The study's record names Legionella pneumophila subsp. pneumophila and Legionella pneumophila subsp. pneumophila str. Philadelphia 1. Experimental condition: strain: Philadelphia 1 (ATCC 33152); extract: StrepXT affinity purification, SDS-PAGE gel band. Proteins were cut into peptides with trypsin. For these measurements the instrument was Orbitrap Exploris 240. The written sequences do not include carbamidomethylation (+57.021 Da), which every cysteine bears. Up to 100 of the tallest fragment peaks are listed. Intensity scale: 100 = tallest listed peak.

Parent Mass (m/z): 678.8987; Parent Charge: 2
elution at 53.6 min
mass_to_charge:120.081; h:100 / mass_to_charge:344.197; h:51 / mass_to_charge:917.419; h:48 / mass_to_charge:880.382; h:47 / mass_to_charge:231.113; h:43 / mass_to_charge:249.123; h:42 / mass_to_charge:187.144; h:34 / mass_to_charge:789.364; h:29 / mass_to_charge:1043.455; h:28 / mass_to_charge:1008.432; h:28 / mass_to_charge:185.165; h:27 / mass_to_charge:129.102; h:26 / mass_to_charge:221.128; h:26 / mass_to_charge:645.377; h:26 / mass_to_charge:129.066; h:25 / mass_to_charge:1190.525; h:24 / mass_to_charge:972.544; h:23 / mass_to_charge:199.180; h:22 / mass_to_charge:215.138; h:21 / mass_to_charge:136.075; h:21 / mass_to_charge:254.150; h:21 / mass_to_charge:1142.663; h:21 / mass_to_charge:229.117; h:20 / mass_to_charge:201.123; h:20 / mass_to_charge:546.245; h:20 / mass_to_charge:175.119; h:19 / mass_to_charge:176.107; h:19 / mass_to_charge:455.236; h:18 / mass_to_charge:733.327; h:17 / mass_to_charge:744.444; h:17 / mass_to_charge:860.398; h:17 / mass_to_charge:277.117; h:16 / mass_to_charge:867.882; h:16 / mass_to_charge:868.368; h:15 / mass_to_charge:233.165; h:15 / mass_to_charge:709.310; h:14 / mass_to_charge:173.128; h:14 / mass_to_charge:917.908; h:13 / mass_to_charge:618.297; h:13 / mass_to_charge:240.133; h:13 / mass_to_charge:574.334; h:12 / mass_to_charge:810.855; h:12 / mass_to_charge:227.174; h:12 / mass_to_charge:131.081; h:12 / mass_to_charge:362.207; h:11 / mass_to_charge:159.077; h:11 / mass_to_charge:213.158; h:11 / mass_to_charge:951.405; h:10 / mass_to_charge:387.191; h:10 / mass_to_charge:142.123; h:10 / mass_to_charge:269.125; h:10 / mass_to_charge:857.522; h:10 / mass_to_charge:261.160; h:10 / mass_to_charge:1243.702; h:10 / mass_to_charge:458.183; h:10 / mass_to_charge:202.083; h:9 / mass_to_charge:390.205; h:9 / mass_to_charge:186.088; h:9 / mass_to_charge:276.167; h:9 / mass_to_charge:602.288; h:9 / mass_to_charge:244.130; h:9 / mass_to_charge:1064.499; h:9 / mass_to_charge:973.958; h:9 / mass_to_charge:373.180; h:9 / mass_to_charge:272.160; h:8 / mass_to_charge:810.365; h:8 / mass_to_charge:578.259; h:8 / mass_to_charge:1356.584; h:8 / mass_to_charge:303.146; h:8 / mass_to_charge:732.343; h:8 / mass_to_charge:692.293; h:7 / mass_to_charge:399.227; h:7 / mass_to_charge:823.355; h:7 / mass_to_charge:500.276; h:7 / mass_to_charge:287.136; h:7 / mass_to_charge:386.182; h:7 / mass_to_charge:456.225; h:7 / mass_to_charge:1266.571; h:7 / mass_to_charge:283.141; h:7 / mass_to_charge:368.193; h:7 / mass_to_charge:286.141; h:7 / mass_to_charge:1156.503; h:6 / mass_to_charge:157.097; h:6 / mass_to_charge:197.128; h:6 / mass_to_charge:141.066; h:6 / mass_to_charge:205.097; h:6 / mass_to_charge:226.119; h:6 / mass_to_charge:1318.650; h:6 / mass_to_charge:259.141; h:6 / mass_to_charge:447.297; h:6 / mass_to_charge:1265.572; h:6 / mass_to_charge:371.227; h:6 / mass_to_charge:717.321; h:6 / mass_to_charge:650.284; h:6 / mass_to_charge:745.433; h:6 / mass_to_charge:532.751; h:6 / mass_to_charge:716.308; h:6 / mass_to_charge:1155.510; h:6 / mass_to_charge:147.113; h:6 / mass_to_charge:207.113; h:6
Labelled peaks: 147.113 -> y1, 574.334 -> y4, 645.377 -> y5, 744.444 -> y6, 857.522 -> y7, 972.544 -> y8, 1142.663 -> y10, 1243.702 -> y11, 215.138 -> b2, 272.160 -> b3, 500.276 -> b5, 129.102 -> y1-18, 371.227 -> y3-17, 197.128 -> b2-18, 254.150 -> b3-18, 187.144 -> a2
ID: ITGLDLVAWQIK
Conf.: 99%
PTMs: none
Molecular formula: C64H105N15O17
Calculated monoisotopic mass: 1355.7813 Da
Explained intensity: 17%
Backbone bonds with an ion: 9 of 11
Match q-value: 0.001
Source protein: Biotin carboxylase (lpg1829, Q5ZUG9)
Location: 326-337
Protein's organism: Legionella pneumophila
Observed mass: 1355.783 Da
Stretches of unproven order: W9-I11